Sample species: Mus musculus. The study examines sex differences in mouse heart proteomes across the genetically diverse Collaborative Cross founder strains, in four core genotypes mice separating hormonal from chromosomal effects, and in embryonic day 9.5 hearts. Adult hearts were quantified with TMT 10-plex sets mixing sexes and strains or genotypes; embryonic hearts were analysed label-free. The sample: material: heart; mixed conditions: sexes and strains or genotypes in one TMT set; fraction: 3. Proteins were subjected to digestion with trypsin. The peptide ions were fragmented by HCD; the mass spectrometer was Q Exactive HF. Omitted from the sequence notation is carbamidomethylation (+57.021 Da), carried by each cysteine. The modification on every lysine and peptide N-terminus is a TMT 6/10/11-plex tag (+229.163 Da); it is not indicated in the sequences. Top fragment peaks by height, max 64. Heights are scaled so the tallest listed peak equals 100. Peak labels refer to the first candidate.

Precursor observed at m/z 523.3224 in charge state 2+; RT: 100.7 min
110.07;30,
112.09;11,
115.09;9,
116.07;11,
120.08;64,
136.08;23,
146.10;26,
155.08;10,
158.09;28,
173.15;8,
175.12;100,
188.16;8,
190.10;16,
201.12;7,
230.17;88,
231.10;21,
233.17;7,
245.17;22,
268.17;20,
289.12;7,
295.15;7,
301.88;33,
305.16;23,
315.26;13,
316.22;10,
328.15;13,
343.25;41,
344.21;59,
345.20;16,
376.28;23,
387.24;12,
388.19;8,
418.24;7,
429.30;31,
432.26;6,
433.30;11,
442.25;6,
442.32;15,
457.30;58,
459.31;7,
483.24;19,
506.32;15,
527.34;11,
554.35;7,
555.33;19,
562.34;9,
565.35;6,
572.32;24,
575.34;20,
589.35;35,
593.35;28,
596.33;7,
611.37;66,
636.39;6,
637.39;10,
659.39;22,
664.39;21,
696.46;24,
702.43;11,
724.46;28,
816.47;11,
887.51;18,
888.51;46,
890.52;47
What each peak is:
y1 +R: 175.12
y5: 589.35
y6 +L: 702.43
b1 +N: 344.21
b2 +L: 457.30
b3 +P: 554.35
b4 +G: 611.37
b5 +L: 724.46
y1-17: 158.09
y2-17: 305.16
y3-17: 418.24
y5-17: 572.32
a1: 316.22
a2: 429.30
a5: 696.46
PG internal: 155.08
LPG internal: 268.17
imm R-17: 112.09
imm F: 120.08
whole tag: 230.17
Candidate peptides:
- NLPGLFR, 0.99
PTMs: only the fixed ones; Elemental formula: C46[13C]4H81N12[15N]O11; Matched intensity: 49%; Backbone bonds with an ion: 6 of 6; Observed mass: 1044.630 Da